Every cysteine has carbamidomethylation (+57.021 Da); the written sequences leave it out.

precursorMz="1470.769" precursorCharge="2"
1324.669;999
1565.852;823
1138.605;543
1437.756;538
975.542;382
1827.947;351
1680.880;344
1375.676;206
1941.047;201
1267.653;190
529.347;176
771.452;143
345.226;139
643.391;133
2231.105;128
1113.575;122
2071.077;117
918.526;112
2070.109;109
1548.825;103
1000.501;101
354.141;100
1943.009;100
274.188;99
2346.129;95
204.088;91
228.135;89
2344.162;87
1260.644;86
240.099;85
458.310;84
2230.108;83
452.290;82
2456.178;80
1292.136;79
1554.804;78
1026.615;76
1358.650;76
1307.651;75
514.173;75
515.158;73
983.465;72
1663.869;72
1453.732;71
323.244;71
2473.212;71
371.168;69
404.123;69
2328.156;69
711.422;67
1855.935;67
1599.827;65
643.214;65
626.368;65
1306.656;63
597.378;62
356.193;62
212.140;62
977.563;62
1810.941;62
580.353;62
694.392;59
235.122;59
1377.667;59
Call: KLVQQNCELFDKLGEYGFQNALAVR
Match confidence: 99%
Alternatives: nothing close
Mods: only the fixed ones; Formula: C131H206N36O39S; Intensity explained: 82%; Bonds covered: 18 of 24
Peak annotations: 228.135: internal VQ | 274.188: y2 | 323.244: b3-H2O | 345.226: y3 | 356.193: internal VQQ | 371.168: internal QQN | 404.123: internal NCE | 452.290: b4-NH3 | 458.310: y4 | 529.347: y5 | 580.353: b5-NH3 | 597.378: b5 | 626.368: y6-NH3 | 643.391: y6 | 694.392: b6-NH3 | 711.422: b6 | 771.452: y7 | 918.526: y8 | 975.542: y9 | 983.465: b8-NH3 | 1000.501: b8 | 1113.575: b9 | 1138.605: y10 | 1260.644: b10 | 1267.653: y11 | 1292.136: y22-NH3^2 | 1306.656: y12-H2O | 1307.651: y12-NH3 | 1324.669: y12 | 1358.650: b11-NH3 | 1375.676: b11 | 1437.756: y13 | 1548.825: y14-NH3 | 1565.852: y14 | 1599.827: b13-NH3 | 1663.869: y15-NH3 | 1680.880: y15 | 1810.941: y16-NH3 | 1827.947: y16 | 1941.047: y17 | 2230.108: y19 | 2231.105: y19+i | 2344.162: y20

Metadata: The study covers Rattus norvegicus and Cavia porcellus. Conditions of this sample: run type: fraction series; material: cochlea (whole tissue); health: healthy; extract: SDS-PAGE in-gel trypsin digest; fraction: gel slice 4. Proteolysis: trypsin. Instrument: Q Exactive (fragmentation by HCD).